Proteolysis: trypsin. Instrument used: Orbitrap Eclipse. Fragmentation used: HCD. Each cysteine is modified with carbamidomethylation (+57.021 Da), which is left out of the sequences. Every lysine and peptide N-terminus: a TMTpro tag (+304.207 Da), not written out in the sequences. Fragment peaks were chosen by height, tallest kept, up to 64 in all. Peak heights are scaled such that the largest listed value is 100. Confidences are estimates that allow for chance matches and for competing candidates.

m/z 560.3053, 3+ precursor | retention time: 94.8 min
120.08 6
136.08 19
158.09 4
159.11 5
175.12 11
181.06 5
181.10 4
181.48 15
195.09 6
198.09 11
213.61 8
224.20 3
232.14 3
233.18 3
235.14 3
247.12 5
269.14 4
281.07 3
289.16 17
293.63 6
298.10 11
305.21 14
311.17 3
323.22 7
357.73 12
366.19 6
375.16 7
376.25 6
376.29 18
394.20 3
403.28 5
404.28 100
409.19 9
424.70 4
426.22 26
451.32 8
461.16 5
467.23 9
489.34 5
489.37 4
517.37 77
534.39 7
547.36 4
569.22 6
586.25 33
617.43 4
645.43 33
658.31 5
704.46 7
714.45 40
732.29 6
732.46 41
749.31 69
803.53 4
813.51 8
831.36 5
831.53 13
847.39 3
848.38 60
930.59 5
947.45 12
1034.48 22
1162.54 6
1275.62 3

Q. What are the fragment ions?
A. 175.12: y_1, 232.14: y_2, 289.16: y_3, 426.22: y_4, 213.61: y_4^2+, 586.25: y_5, 293.63: y_5^2+, 749.31: y_6, 375.16: y_6^2+, 848.38: y_7, 424.70: y_7^2+, 947.45: y_8, 1034.48: y_9, 1162.54: y_10, 1275.62: y_11, 404.28: b_1, 517.37: b_2, 645.43: b_3, 732.46: b_4, 831.53: b_5, 930.59: b_6, 158.09: y_1-NH3, 409.19: y_4-NH3, 569.22: y_5-NH3, 732.29: y_6-NH3, 831.36: y_7-NH3, 714.45: b_4-H2O, 813.51: b_5-H2O, 376.29: a_1, 489.37: a_2, 617.43: a_3, 704.46: a_4, 803.53: a_5, 195.09: internal-HG, 298.10: internal-CH, 461.16: internal-YCH, 136.08: Imm-Y, 305.21: cleaved tag

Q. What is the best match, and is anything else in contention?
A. VIQSVVYCHGGR
How sure: 99%
Close rivals: none found

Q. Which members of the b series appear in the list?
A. b1, b2, b3, b4, b5 and b6.

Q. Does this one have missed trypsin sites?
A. It has none.

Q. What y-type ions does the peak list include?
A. y1, y2, y3, y4, y5, y6, y7, y8, y9, y10 and y11.

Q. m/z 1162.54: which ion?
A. m/z 1162.54: y_10, the last 10 residues (QSVVYCHGGR), charge 1+.